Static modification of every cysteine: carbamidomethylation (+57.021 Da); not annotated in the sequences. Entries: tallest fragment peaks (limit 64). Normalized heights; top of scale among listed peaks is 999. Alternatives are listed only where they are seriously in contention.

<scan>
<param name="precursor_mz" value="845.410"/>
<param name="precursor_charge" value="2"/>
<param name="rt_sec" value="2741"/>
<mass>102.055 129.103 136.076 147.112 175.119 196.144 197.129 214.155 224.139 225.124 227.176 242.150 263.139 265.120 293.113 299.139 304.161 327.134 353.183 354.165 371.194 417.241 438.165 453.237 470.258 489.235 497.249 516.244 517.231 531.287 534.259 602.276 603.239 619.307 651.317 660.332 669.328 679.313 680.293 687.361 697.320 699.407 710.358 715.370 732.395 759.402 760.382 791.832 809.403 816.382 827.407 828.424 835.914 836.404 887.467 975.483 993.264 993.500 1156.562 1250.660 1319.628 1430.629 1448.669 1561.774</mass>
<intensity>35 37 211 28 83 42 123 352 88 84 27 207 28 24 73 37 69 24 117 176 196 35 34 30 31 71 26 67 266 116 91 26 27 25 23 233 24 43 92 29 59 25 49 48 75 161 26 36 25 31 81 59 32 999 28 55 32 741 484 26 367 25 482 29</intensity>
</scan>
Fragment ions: 102.055 -> immonium E | 136.076 -> immonium Y | 175.119 -> y1 | 214.155 -> a2 | 224.139 -> b2-H2O | 225.124 -> b2-NH3 | 242.150 -> b2 | 265.120 -> int. EY-CO | 293.113 -> int. EY | 299.139 -> int. YY-CO | 304.161 -> y2 | 327.134 -> int. YY | 353.183 -> b3-H2O | 354.165 -> b3-NH3 | 371.194 -> b3 | 417.241 -> y3 | 497.249 -> y8++ | 516.244 -> b4-H2O | 517.231 -> b4-NH3 | 531.287 -> y4 | 534.259 -> b4 | 651.317 -> y10-H2O++ | 660.332 -> y5 | 669.328 -> a5 | 679.313 -> b5-H2O | 680.293 -> b5-NH3 | 697.320 -> b5 | 759.402 -> y6 | 828.424 -> y7-H2O | 836.404 -> p-H2O++ | 975.483 -> y8-H2O | 993.500 -> y8 | 1156.562 -> y9 | 1319.628 -> y10 | 1448.669 -> y11
Peptide matches:
1) QIEYYFSVENLER (0.99)
Monoisotopic mass: 1688.8046 Da | Bonds covered: 10 of 12 | Observed mass: 1688.805 Da

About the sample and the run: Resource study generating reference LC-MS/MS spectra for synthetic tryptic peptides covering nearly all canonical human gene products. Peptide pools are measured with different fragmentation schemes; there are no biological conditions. Precursors were fragmented using HCD. Origin: chemical peptide synthesis.